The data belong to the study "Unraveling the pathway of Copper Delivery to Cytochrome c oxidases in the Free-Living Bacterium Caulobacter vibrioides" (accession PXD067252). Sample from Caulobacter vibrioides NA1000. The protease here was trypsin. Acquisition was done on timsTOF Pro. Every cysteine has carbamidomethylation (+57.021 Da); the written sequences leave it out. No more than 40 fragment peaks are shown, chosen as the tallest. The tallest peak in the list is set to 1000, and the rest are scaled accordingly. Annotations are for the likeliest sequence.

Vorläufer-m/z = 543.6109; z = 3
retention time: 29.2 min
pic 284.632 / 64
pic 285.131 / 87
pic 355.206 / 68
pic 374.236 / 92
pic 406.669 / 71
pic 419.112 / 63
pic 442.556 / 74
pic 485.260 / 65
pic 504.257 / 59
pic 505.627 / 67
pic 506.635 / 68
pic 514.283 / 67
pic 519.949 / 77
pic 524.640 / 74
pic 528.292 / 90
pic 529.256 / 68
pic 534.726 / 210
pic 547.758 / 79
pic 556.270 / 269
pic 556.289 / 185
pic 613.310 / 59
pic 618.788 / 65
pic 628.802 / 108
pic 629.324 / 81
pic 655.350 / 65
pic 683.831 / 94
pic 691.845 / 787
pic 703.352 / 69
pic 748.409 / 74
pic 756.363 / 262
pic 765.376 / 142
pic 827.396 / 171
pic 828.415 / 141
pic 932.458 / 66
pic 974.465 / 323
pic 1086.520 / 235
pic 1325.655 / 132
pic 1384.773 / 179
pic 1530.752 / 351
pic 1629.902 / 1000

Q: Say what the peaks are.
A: 355.206 (y3), 442.556 (y13^3), 547.758 (y11-NH3^2), 556.270 (y11^2), 628.802 (b13-H2O^2), 655.350 (b6), 691.845 (y14^2), 756.363 (y8), 765.376 (y15^2), 827.396 (y9), 974.465 (y10), 1325.655 (y13)

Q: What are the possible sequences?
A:
#1 VFGTIHFAGDATGAHK 0.99